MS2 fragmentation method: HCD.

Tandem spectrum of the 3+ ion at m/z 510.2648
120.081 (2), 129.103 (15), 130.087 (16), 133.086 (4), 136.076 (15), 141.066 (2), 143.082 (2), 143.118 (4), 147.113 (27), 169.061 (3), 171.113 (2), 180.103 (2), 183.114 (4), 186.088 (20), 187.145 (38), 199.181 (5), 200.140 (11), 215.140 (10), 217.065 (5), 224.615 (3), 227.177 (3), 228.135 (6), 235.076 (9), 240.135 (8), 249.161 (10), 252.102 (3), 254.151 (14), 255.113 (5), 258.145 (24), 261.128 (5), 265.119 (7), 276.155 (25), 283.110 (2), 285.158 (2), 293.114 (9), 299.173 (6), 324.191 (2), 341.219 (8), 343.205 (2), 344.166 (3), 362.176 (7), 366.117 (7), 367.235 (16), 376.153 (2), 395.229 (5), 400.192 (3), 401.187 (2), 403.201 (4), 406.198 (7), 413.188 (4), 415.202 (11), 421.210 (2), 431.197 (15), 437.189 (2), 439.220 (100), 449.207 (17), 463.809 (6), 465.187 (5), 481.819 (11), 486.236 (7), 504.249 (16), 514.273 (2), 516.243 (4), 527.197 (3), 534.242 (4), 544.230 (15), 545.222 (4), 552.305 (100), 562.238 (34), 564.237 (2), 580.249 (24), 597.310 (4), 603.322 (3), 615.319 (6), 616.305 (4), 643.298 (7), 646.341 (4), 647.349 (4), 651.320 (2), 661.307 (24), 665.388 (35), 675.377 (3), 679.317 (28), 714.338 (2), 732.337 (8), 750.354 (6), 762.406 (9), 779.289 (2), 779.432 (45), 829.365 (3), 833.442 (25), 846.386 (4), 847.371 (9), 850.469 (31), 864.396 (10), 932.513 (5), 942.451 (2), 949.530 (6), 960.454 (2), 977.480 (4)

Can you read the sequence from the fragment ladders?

From precursor m/z 510.2648 and charge 3+, the neutral mass comes to 1527.773 Da.

With water plus a proton (19.018) as the starting point, the y ladder from the C-terminus reads:
y1 147.113: +128.095 = K
y2 276.155: +129.042 = E
y3 439.220: +163.065 = Y
y4 552.305: +113.085 = L/I
y5 665.388: +113.083 = L/I
y6 779.432: +114.044 = N
y7 850.469: +71.037 = A
y8 949.530: +99.061 = V
Between the last y ion and the whole peptide (MH+): 579.25 = a gap, left open

Stepping through the b ions from the N-terminus, beginning from a proton (1.007):
b2 215.140: +214.133 = a gap that may be L/I + T (this step gives no order)
b3 362.176: +147.036 = M(+15.99)
b4 449.207: +87.031 = S
b5 580.249: +131.042 = M
b6 679.317: +99.068 = V
b7 750.354: +71.037 = A
b8 864.396: +114.042 = N
b9 977.480: +113.084 = L/I

Putting the steps together: [214.133 Da]M[Oxidation]SMVANLLYEK. This is not a full sequence. L is written for L/I.

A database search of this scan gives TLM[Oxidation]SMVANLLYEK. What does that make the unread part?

- TL: calculated 214.132, observed 214.133
Total: 1527.768 Da calculated, 1527.773 Da from the precursor.

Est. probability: 0.99
Identified fragments: y1+ (147.113); y2+ (276.155); y3+ (439.220); y4+ (552.305); y5+ (665.388); y6+ (779.432); y7+ (850.469); y8+ (949.530); b2+ (215.140); b3+ (362.176); b4+ (449.207); b5+ (580.249); b6+ (679.317); b7+ (750.354); b8+ (864.396); b9+ (977.480); y1-H2O+ (129.103); y1-NH3+ (130.087); y2-H2O+ (258.145); y3-H2O+ (421.210); y5-H2O++ (324.191); y6-NH3+ (762.406); y7-NH3+ (833.442); y8-NH3+ (932.513); b3-H2O+ (344.166); b4-H2O+ (431.197); b5-H2O+ (562.238); b6-CH4SO+ (615.319); b6-H2O+ (661.307); b7-H2O+ (732.337); b8-H2O+ (846.386); b8-NH3+ (847.371); b9-NH3+ (960.454); a2+ (187.145); a6+ (651.320); internal VA-CO (143.118); internal VA (171.113); internal AN (186.088); internal LL-CO (199.181); internal NL-CO (200.140); internal M[Oxidation]S-H2O (217.065); internal LL (227.177); internal NL (228.135); internal M[Oxidation]S (235.076); internal LM[Oxidation] (261.128); internal YE-CO (265.119); internal VAN (285.158); internal YE (293.114); internal ANL (299.173); internal NLL (341.219); internal M[Oxidation]SM (366.117); internal LYE (406.198); internal M[Oxidation]SMV (465.187); Y immonium (136.076)